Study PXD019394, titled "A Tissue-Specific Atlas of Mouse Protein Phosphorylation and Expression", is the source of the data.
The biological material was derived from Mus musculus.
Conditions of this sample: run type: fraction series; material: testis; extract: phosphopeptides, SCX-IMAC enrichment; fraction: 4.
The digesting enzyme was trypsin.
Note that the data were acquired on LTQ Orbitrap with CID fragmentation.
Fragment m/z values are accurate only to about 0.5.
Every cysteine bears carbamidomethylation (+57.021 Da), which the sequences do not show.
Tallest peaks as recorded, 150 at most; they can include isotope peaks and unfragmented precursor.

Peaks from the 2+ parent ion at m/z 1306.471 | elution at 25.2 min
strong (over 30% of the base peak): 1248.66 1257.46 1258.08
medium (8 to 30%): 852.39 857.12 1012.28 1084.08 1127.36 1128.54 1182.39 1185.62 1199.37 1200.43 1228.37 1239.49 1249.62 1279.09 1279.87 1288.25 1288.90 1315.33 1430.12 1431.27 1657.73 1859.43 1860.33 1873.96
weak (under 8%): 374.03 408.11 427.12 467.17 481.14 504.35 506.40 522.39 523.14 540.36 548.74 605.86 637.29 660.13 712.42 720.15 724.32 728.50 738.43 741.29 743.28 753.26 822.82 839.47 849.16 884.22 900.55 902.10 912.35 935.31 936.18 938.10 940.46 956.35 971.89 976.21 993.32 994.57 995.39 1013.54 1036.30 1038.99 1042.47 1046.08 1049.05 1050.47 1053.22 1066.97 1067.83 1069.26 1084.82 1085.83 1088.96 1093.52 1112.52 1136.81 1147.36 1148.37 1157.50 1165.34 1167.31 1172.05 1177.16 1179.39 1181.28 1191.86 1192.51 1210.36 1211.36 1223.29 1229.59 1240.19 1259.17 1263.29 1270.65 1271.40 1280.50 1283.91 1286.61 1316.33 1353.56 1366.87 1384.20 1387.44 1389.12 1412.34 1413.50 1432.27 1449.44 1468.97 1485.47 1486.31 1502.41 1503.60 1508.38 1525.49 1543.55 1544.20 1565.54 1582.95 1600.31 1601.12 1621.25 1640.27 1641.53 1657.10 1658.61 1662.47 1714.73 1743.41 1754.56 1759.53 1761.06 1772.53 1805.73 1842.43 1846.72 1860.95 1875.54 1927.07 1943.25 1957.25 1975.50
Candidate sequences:
1. GGGAGGNS(+79.97)DSDNIDSTDCNSESSSGGK - 0.85
2. GGGAGGNSDS(+79.97)DNIDSTDCNSESSSGGK - 0.15
PTMs: phosphorylation on S8
Molecular formula: C92H147N32O53PS
Calculated monoisotopic mass: 2610.9250 Da
Intensity explained: 35%
Backbone bonds with an ion: 12 of 26
Protein: Ankyrin repeat and KH domain containing 1 (Ankhd1, E9PUR0)
Protein positions: 1585-1611
Order taken from the database: G1-A4, N7-D9, N19-K27
Labelled peaks for the first candidate:
m/z 1257.46: precursor-98^2+
m/z 1228.37: y12
m/z 1859.43: y18
m/z 1012.28: y10
m/z 1315.33: y13
m/z 1185.62: y23^2+
m/z 1199.37: b14-98
m/z 1128.54: y21^2+
m/z 1860.33: y18 13C
m/z 1200.43: b14-98 13C
m/z 1127.36: y11
m/z 1657.73: y16
m/z 1182.39: b13
m/z 857.12: b11-98
m/z 852.39: y9
m/z 1772.53: y17
m/z 1543.55: y15
m/z 1316.33: y13 13C
m/z 1211.36: y12-17
m/z 1600.31: b17
m/z 1412.34: y14-18
m/z 1502.41: b17-98
m/z 720.15: y8-18
m/z 1485.47: b16
m/z 1069.26: b12
m/z 1165.34: b13-17
m/z 1743.41: b18-17
m/z 1525.49: y15-18
m/z 938.10: b11-17
m/z 1754.56: y17-18
m/z 753.26: b9
m/z 1486.31: b16 13C
m/z 1662.47: b18-98
m/z 1658.61: y16 13C
m/z 1601.12: b17 13C
m/z 1387.44: b16-98